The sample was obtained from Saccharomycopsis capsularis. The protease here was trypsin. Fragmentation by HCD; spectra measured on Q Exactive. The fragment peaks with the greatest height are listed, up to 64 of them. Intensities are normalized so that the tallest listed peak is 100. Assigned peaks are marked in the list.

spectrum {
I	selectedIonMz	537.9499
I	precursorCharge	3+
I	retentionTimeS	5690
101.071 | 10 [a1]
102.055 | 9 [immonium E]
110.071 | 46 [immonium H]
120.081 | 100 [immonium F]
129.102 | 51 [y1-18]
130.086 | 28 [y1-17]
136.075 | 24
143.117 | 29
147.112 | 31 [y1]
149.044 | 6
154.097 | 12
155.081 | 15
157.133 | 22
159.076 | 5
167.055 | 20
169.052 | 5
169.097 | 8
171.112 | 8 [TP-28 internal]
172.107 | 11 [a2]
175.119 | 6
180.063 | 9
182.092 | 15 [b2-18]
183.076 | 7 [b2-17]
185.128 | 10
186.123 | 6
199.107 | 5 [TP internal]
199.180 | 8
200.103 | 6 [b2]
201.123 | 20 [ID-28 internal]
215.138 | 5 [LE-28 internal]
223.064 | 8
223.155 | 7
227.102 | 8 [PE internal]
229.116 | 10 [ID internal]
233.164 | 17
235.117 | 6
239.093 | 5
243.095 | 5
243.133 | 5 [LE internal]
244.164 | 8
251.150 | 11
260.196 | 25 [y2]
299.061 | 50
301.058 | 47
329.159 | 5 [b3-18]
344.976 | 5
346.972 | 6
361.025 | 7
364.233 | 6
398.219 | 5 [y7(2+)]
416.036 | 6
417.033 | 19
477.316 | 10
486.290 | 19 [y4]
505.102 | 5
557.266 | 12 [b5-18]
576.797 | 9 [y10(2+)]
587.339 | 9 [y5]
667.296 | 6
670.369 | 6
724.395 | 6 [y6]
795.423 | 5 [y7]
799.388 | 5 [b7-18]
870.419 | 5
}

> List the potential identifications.
1. QAFIDLEAHTPELK (99%)

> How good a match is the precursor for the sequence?
The calculated m/z comes out at 537.9508, for an error of -1.6 ppm.

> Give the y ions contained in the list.
y1, y2, y4, y5, y6, y7 and y10.

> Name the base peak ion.
m/z 120.081 is labelled immonium F, which refers to the immonium ion of phenylalanine.